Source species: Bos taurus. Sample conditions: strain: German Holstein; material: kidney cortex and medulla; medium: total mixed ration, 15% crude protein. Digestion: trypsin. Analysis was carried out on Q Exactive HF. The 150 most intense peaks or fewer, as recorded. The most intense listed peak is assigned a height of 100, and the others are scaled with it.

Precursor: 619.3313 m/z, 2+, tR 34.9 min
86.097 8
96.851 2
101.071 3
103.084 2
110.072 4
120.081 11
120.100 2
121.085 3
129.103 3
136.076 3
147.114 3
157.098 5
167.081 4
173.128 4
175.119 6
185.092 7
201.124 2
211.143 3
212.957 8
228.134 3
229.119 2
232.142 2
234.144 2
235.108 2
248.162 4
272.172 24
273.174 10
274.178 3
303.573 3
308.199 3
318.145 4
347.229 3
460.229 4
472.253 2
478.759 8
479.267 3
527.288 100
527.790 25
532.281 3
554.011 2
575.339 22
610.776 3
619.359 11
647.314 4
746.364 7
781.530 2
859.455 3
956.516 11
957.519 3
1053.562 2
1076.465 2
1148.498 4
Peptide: PSPPIVDTAQGR (confidence 99%)
Chemical formula: C53H88N16O18 | Monoisotopic mass: 1236.6463 Da | Precursor error: +1.5 ppm | Bonds covered: 8 of 11 | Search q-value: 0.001 | Measured neutral mass: 1236.648 Da | Residues the ladder does not order: P1-S2, T8-Q10
Annotated peaks:
imm(L/I) 86.097
imm(Q) 101.071
a2 157.098
b2-H2O 167.081
y1 175.119
b2 185.092
int PI 211.143
y2 232.142
int PPI 308.199
y9^2 478.759
y10^2 527.288
y10^2 iso1 527.790
y5 532.281
y6 647.314
y7 746.364
y8 859.455
y9 956.516
y9 iso1 957.519
y10 1053.562